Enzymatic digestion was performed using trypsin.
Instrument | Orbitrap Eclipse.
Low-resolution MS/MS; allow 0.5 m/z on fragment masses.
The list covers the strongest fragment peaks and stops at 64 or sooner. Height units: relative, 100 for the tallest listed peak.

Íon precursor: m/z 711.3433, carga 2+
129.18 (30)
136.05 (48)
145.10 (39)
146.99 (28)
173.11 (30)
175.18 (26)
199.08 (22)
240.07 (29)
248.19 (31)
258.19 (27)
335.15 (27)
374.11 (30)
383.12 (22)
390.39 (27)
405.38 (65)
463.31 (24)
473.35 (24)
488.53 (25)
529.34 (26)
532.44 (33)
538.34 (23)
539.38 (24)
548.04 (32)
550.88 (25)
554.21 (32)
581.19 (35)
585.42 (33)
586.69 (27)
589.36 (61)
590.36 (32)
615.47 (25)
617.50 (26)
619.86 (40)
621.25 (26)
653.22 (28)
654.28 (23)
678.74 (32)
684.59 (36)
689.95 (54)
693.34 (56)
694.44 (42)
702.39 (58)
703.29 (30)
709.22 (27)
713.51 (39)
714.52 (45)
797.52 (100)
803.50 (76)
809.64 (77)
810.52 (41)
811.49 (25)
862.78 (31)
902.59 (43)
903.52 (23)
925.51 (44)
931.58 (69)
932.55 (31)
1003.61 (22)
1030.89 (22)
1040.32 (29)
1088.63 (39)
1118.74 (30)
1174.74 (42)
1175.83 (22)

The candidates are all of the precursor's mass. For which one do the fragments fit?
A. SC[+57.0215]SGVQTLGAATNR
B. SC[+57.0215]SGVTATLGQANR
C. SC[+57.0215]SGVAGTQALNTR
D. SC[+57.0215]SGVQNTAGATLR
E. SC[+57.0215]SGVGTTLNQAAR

SC[+57.0215]SGVQTLGAATNR, choice A.

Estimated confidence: confident, 99%
Marked peaks:
175.18	y1
248.19	b2
335.15	b3
374.11	b4-H2O
390.39	y3
463.31	a5
473.35	b5-H2O
532.44	y5
589.36	y6
803.50	y8
931.58	y9
932.55	y9+i
1174.74	y12
1175.83	y12+i